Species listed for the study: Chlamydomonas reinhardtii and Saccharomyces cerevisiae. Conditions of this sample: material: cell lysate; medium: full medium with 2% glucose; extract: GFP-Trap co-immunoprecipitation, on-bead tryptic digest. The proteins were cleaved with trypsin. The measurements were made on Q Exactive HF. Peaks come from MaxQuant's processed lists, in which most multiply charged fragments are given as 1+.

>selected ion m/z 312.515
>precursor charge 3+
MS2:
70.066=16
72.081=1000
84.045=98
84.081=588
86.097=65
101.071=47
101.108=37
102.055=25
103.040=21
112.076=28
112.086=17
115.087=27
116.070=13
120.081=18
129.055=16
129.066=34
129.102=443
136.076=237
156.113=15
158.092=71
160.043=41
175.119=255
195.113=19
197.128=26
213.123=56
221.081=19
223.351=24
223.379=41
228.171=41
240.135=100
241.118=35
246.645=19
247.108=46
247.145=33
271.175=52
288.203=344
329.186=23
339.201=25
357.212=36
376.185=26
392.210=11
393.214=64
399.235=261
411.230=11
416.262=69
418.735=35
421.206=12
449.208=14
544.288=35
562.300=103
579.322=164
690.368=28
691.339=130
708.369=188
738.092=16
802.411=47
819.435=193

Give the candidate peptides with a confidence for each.
#1 VKEYQLR - 0.99

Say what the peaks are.
* 72.081 = immonium V
* 84.081 = immonium K-17
* 288.203 = y2
* 399.235 = y3-17
* 175.119 = y1
* 136.076 = immonium Y
* 819.435 = y6-17
* 708.369 = y5
* 579.322 = y4
* 691.339 = y5-17
* 562.300 = y4-17
* 84.045 = immonium E-18
* 158.092 = y1-17
* 416.262 = y3
* 86.097 = immonium L/I
* 271.175 = y2-17
* 101.071 = immonium Q
* 228.171 = b2
* 101.108 = immonium K
* 357.212 = b3
* 418.735 = y6^2
* 102.055 = immonium E
* 339.201 = b3-18
* 112.086 = immonium R-17
* 421.206 = KEY internal